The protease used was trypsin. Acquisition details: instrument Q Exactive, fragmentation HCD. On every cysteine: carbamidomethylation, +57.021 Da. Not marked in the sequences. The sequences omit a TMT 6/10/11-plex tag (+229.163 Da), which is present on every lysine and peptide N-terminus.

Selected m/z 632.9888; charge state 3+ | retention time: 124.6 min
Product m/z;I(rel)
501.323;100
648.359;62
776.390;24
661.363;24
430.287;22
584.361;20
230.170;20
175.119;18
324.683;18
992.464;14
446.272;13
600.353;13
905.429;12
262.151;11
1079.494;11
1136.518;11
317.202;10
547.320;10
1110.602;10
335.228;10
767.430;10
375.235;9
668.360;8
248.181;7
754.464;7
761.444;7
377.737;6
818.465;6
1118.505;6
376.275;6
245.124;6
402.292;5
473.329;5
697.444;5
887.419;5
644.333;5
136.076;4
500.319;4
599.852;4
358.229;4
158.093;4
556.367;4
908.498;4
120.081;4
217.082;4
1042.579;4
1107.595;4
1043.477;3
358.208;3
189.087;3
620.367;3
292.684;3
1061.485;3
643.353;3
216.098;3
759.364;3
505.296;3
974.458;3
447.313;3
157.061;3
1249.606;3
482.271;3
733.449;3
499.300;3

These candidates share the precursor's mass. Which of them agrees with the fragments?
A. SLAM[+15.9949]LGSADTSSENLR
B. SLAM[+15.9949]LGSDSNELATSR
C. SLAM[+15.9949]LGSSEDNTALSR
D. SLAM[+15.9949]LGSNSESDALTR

C fits best. b and y ions matched to peaks: 11 for A, 13 for B, 18 for C and 11 for D.

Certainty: 99%
Fragment annotation: y1 +R at 175.119, y2 +S at 262.151, y3 +L at 375.235, y4 +A at 446.272, y5 +T at 547.320, y6 +N at 661.363, y7 +D at 776.390, y8 +E at 905.429, y9 +S at 992.464, y10 +S at 1079.494, y11 +G at 1136.518, y12 +L at 1249.606, b1 +S at 317.202, b2 +L at 430.287, b3 +A at 501.323, b4 +M[+15.9949] at 648.359, b5 +L at 761.444, b6 +G at 818.465, y1-NH3 at 158.093, y2-NH3 at 245.124, y3-NH3 at 358.208, y6-H2O at 643.353, y6-NH3 at 644.333, y7-NH3 at 759.364, y8-H2O at 887.419, y9-H2O at 974.458, y10-H2O at 1061.485, y11-H2O at 1118.505, b4-CH4SO at 584.361, b5-CH4SO at 697.444, b6-CH4SO at 754.464, a2 at 402.292, a3 at 473.329, a4 at 620.367, a5 at 733.449, int(SE-CO) at 189.087, int(NT) at 216.098, int(SE) at 217.082, whole tag at 230.170